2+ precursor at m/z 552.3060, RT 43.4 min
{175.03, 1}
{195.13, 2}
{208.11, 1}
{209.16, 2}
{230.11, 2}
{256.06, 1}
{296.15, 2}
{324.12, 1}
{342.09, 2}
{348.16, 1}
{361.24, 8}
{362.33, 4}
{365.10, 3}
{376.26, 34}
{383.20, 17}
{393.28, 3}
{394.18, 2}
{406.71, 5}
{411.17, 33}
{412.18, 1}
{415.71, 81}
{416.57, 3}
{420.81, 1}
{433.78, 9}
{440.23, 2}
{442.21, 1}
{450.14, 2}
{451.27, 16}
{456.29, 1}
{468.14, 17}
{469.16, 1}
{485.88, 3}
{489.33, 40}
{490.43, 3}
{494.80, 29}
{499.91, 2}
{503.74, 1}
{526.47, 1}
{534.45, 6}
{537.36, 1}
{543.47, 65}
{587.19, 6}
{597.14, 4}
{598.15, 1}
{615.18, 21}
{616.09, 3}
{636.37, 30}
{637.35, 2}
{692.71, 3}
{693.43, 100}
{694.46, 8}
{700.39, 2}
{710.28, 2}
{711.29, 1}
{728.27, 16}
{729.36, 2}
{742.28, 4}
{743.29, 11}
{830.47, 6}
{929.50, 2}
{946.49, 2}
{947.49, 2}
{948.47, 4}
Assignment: DSAHGFLK(tmt)
Match probability: 0.99
Error: +0.0 ppm; Explained intensity: 85%; Bonds covered: 7 of 7; Precursor neutral mass: 1102.597 Da; Order not fixed by the main ion series: none
Explained peaks: 376.26 (y1); 383.20 (a4); 411.17 (b4); 412.18 (b4 13C); 415.71 (y5++); 440.23 (a5); 450.14 (b5-H2O); 451.27 (y6++); 468.14 (b5); 469.16 (b5 13C); 489.33 (y2); 490.43 (y2 13C); 494.80 (y7++); 543.47 (parent-H2O++); 587.19 (a6); 597.14 (b6-H2O); 598.15 (b6-H2O 13C); 615.18 (b6); 616.09 (b6 13C); 636.37 (y3); 637.35 (y3 13C); 693.43 (y4); 694.46 (y4 13C); 700.39 (a7); 710.28 (b7-H2O); 711.29 (b7-H2O 13C); 728.27 (b7); 729.36 (b7 13C); 830.47 (y5)

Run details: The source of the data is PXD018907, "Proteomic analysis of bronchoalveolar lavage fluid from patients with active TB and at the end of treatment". Species: Homo sapiens. Enzymatic digestion was performed using trypsin. Fragmentation by CID; spectra measured on Orbitrap Fusion Lumos. The fragment scans are low resolution (about ±0.5 m/z).